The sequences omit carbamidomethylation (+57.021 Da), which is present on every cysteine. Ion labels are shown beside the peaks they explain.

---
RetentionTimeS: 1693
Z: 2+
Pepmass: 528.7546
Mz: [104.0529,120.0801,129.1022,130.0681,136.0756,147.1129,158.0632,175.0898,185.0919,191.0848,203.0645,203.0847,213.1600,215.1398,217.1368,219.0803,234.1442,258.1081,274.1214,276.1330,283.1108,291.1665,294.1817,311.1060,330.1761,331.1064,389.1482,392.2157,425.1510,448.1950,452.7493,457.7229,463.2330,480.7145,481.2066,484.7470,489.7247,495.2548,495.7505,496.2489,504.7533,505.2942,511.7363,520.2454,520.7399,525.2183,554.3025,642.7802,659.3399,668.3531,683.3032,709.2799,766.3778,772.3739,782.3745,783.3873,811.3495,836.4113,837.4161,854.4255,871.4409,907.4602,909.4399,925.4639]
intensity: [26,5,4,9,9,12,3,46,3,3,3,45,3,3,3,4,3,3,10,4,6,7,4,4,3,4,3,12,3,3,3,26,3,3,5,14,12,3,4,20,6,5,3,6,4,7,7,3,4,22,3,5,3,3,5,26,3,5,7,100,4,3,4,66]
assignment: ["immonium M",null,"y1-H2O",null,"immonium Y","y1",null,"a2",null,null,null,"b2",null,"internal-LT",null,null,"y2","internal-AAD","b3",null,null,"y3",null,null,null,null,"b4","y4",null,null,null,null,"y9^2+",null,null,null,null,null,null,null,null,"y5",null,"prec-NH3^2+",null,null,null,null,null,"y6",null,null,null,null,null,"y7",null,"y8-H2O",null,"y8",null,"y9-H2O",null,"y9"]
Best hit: MAADYLTGSK (high, 99%)
Explained intensity: 65%
Neutral mass: 1055.495 Da
Stretches of unproven order: none

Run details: The sample: run type: standard. Fragmentation: HCD. Origin: chemical peptide synthesis.